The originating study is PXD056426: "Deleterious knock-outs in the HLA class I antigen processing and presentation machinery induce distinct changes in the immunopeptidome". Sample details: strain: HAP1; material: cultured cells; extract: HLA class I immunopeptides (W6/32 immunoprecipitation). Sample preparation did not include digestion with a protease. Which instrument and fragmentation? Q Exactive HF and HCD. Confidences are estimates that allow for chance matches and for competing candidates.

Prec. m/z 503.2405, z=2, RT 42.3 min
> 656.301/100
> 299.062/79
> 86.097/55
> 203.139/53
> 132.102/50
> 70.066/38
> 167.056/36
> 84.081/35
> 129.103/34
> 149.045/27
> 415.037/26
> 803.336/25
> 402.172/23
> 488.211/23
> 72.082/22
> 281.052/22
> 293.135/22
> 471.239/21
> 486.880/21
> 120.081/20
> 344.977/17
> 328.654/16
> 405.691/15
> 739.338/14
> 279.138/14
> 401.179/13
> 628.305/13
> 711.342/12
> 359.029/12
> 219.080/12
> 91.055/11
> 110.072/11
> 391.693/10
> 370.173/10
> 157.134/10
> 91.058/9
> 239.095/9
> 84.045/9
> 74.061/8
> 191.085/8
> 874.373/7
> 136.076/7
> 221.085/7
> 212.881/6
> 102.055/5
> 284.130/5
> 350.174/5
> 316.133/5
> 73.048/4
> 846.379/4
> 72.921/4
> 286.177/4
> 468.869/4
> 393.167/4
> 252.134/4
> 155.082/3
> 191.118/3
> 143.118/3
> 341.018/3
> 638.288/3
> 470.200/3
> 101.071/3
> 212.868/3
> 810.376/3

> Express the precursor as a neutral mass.
1004.466 Da, obtained as 2 × (m/z − 1.00728).

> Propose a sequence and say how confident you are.
REDSPAM[+15.9949]AL (prob. 0.99)

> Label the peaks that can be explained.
[(70.066, "immonium P"), (84.045, "immonium E-H2O"), (86.097, "immonium L/I"), (102.055, "immonium E"), (132.102, "y1+"), (191.085, "int AM[+15.9949]-CO"), (203.139, "y2+"), (219.080, "int AM[+15.9949]"), (284.130, "b5-H2O++"), (286.177, "y3-CH4SO+"), (293.135, "b5++"), (316.133, "int PAM[+15.9949]"), (328.654, "b6++"), (350.174, "y3+"), (393.167, "b7-H2O++"), (401.179, "b3+"), (402.172, "b7++"), (470.200, "b4-H2O+"), (471.239, "precursor-CH4SO++"), (488.211, "b4+"), (628.305, "a6+"), (638.288, "b6-H2O+"), (656.301, "b6+"), (739.338, "b7-CH4SO+"), (803.336, "b7+"), (810.376, "b8-CH4SO+"), (846.379, "a8+"), (874.373, "b8+")]

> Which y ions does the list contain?
y1, y2 and y3.

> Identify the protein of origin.
Mediator of RNA polymerase II transcription subunit 14 (MED14, O60244), residues 578 to 586.

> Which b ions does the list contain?
b3, b4, b5, b6, b7 and b8.